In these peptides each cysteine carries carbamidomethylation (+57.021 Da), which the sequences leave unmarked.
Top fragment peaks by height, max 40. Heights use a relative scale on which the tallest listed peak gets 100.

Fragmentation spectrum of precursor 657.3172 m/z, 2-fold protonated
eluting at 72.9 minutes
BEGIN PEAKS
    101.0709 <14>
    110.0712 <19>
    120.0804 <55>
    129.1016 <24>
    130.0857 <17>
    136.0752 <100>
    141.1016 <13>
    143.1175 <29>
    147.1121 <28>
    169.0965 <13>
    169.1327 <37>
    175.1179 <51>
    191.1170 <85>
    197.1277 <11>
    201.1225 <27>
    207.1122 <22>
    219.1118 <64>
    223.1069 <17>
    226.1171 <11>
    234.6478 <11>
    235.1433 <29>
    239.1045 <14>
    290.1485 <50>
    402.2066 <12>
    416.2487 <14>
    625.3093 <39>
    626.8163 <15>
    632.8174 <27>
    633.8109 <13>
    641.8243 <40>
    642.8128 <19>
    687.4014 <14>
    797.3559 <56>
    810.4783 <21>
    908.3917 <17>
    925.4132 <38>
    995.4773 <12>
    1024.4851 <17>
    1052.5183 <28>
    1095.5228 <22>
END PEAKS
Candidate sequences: {"AFAVQGDYGMVR": "99%"}
Mods: none
Formula: C58H88N16O17S
Calculated mass: 1312.6234 Da
Backbone bonds with an ion: 6 of 11
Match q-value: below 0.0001
Precursor neutral mass: 1312.620 Da
Peak assignments: 136.0752: imm. Y, 191.1170: a2, 219.1118: b2, 797.3559: y7, 120.0804: imm. F, 175.1179: y1, 290.1485: b3, 625.3093: y5, 925.4132: y8, 1095.5228: y10, 1024.4851: y9, 908.3917: y8-NH3, 101.0709: imm. Q

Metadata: Experimental condition: organism: Arabidopsis thaliana; strain: Col-0; material: purified chloroplasts from rosette leaves; time: about 9 weeks after sowing; medium: potting mix, short day (10 h light); extract: PreOmics iST lysis, S-trap tryptic digest. Proteins were proteolysed with trypsin. The instrument was Q Exactive HF, and the fragmentation method was HCD.